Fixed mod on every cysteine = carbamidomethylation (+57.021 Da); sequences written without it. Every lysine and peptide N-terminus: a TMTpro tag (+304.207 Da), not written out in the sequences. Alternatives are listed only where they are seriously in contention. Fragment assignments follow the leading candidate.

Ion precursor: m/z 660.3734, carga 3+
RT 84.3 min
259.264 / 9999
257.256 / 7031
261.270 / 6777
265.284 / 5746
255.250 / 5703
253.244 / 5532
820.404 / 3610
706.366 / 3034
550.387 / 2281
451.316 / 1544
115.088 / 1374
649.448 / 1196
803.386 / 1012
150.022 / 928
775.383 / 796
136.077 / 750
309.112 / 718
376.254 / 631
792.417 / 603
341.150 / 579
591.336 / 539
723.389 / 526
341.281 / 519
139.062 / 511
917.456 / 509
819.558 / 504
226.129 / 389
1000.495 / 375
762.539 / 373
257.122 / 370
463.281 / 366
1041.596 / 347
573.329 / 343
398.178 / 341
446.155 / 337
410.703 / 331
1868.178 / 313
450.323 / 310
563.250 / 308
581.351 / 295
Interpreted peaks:
376.25  b1
451.32  y1
463.28  b2
550.39  y2
573.33  b3-H2O
591.34  b3
649.45  y3
706.37  b4
762.54  y4
792.42  a5
803.39  b5-NH3
819.56  y5
820.40  b5
917.46  b6
Likeliest peptide: ASQDNPQDGIVVK (prob. 0.99)
PTMs: only the fixed ones; Theoretical neutral mass: 1978.0980 Da; Matched intensity: 24%; Bond coverage: 11 of 12; Measured neutral mass: 1978.098 Da

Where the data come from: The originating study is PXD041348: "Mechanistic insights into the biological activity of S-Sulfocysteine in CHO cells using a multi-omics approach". Source organism: Cricetulus griseus. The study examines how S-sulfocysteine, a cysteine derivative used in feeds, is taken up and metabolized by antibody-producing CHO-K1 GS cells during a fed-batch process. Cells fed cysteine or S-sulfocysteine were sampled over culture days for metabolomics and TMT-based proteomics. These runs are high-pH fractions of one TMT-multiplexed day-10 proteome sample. Recorded for this sample: run type: fraction series; strain: CHO-K1 GS; material: cells; extract: tryptic peptides, high pH reversed-phase fraction; fraction: fraction 2. For digestion, trypsin was used. MS instrument: timsTOF Pro.